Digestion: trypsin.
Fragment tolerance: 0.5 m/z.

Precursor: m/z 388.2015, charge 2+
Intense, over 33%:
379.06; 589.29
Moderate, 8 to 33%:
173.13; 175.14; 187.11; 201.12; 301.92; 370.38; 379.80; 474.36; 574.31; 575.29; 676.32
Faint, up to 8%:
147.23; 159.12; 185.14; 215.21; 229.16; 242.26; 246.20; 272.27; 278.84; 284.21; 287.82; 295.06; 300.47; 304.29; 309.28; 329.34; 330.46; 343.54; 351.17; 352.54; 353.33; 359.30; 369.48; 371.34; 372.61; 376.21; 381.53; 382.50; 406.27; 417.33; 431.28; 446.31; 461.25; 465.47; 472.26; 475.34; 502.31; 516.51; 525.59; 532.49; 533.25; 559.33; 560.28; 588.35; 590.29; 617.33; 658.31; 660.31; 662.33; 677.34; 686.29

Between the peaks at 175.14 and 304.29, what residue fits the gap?
A residue mass of 129.04, that of glutamate (E), matches the observed gap of 129.15.

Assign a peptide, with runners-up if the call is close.
VSDGIER - very high, 99%

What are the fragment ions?
m/z 159.12: a2
m/z 175.14: y1
m/z 187.11: b2
m/z 284.21: b3-H2O
m/z 304.29: y2
m/z 359.30: b4
m/z 379.06: prec-H2O 2+
m/z 417.33: y3
m/z 472.26: b5
m/z 474.36: y4
m/z 475.34: y4 isotope
m/z 589.29: y5
m/z 590.29: y5 isotope
m/z 658.31: y6-H2O
m/z 676.32: y6
m/z 677.34: y6 isotope

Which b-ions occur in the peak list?
b2, b4 and b5.

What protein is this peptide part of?
Methyltransferase type 11 domain-containing protein (CGI_10004678, K1PB87), residues 162 to 168; number of other genes with the same peptide: 1.

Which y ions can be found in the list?
y1, y2, y3, y4, y5 and y6.